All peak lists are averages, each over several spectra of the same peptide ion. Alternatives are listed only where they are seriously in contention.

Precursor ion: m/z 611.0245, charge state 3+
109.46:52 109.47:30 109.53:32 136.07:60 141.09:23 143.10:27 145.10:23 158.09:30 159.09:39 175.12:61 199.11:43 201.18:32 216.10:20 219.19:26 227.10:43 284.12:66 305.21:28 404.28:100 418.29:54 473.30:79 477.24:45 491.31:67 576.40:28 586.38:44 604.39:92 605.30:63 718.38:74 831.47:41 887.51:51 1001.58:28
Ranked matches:
1. [+304.2054]-VSLPEGLLLQSQSR | firm, 99%
Mods: an iTRAQ 8-plex tag on the N-terminus
Elemental formula: C73[13C]7H139N22[15N]O25
Cleavages seen: 10 of 13
Protein: Phospholipase A1-IIdelta (At2g42690, Q9SJI7)
Protein's organism: Arabidopsis thaliana
Residues whose order the peaks leave open: P4-E5, S11-S13
Peak labels:
109.46 52 none
109.47 30 none
109.53 32 none
136.07 60 none
141.09 23 none
143.10 27 none
145.10 23 none
158.09 30 y1-NH3
159.09 39 none
175.12 61 y1
199.11 43 int(PE-CO)
201.18 32 none
216.10 20 int(QS)
219.19 26 none
227.10 43 int(PE)
284.12 66 int(PEG)
305.21 28 tag ion
404.28 100 b1
418.29 54 none
473.30 79 b2-H2O
477.24 45 y4
491.31 67 b2
576.40 28 a3
586.38 44 b3-H2O
604.39 92 b3
605.30 63 y5
718.38 74 y6
831.47 41 y7
887.51 51 b6
1001.58 28 y9

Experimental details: Derived from Arabidopsis thaliana. Fragmentation method: HCD.